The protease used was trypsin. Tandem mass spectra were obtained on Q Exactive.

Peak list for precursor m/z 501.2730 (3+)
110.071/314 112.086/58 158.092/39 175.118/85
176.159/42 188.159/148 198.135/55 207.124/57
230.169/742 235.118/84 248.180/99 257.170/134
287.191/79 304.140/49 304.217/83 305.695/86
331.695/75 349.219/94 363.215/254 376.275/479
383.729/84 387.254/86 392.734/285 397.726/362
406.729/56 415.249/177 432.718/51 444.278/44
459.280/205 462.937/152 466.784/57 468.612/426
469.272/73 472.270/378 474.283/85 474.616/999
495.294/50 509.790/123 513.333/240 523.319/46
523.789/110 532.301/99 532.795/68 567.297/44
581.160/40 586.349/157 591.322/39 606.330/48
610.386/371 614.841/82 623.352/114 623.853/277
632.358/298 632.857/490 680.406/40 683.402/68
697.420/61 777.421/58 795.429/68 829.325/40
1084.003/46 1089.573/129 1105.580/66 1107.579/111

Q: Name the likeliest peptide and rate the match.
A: [+229.1629]-GQGPRS[+79.9663]PHK[+229.1629]
Conf.: confident, 99%
Competing matches: none close

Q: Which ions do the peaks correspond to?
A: [(230.17, "tag ion"), (376.28, "y1"), (468.61, "precursor-H3PO4+++"), (472.27, "b3"), (610.39, "y3"), (397.73, "b6-H3PO4++"), (110.07, "H immonium"), (363.22, "b5++"), (513.33, "y2"), (415.25, "b2"), (257.17, "y2++"), (305.70, "y3++"), (387.25, "a2"), (287.19, "b1"), (112.09, "R-NH3 immonium"), (466.78, "y6-H3PO4++"), (495.29, "y7-H3PO4++"), (444.28, "a3")]

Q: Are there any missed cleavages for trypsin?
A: 1 (after R5).